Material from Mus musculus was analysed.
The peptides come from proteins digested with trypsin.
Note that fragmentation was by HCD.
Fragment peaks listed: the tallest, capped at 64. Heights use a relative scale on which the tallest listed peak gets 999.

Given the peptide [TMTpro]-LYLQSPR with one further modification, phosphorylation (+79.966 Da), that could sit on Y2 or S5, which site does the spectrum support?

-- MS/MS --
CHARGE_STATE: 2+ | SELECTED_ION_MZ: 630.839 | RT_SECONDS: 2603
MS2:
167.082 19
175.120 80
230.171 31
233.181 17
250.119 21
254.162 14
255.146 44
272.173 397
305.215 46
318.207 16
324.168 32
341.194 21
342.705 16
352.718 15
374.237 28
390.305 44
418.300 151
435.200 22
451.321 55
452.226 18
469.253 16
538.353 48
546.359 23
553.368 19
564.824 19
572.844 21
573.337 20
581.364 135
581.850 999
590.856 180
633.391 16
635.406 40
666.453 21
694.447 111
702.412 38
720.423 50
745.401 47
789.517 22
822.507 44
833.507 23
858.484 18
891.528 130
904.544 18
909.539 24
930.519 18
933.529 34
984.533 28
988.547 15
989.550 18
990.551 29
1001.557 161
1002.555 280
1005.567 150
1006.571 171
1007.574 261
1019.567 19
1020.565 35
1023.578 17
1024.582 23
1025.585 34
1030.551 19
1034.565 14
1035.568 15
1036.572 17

Looking at b(2) at 581.364, b(3) at 694.447 and b(4) at 822.507, the match is with S5, not with Y2. The modification is located at S5, i.e. [TMTpro]-LYLQS[Phospho]PR.

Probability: 99%
Explained peaks: 175.120 y(1) | 272.173 y(2) | 418.300 b(1) | 581.364 b(2) | 694.447 b(3) | 822.507 b(4) | 254.162 y(2)-H2O | 255.146 y(2)-NH3 | 341.194 y(3)-H3PO4 | 469.253 y(4)-H3PO4 | 745.401 y(6)-H3PO4 | 891.528 b(5)-H3PO4 | 390.305 a(1) | 553.368 a(2) | 666.453 a(3) | 581.850 parent-H3PO4(2+) | 305.215 intact tag